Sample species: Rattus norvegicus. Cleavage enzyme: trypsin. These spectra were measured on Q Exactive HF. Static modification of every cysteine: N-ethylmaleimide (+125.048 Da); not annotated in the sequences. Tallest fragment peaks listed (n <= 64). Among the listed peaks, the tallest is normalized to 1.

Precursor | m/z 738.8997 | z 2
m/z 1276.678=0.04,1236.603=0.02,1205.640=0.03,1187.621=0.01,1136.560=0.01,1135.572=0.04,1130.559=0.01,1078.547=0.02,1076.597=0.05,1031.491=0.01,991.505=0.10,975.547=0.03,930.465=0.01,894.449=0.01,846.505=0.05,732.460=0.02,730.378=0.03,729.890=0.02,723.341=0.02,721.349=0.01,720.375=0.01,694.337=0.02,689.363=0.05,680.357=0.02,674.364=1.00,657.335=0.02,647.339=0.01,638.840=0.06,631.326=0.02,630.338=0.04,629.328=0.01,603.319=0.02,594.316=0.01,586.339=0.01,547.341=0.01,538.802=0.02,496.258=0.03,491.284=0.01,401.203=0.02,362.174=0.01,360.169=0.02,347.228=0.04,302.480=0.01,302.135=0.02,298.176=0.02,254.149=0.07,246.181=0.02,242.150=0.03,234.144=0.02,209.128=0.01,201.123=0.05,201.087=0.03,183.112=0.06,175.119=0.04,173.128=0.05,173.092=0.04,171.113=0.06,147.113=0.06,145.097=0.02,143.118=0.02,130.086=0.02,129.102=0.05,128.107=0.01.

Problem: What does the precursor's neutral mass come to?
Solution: From (m/z − 1.00728) × 2 we get 1475.785 Da.

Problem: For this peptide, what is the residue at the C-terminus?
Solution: That is lysine (K).

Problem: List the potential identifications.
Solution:
1) VTAETENGKTVTVK (99%)

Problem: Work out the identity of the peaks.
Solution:
147.113	y1
246.181	y2
347.228	y3
547.341	y5
732.460	y7
846.505	y8
975.547	y9
1076.597	y10
538.802	y10++
1205.640	y11
603.319	y11++
1276.678	y12
638.840	y12++
689.363	y13++
201.123	b2
401.203	b4
930.465	b9
1031.491	b10
1130.559	b11
129.102	y1-H2O
130.086	y1-NH3
1187.621	y11-H2O
594.316	y11-H2O++
680.357	y13-H2O++
183.112	b2-H2O
254.149	b3-H2O
657.335	b13-NH3++
173.128	a2
729.890	precursor-H2O++
730.378	precursor-NH3++
302.135	int. TAE

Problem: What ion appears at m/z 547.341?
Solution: That peak, m/z 547.341, is y5: the last 5 residues (TVTVK), charge 1+.

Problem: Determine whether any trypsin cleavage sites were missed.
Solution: Cleavage was missed after K9, for a total of 1.

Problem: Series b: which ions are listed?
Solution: b2, b4, b9, b10 and b11.

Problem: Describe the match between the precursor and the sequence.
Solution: Calculated m/z: 738.8988; error: +1.2 ppm.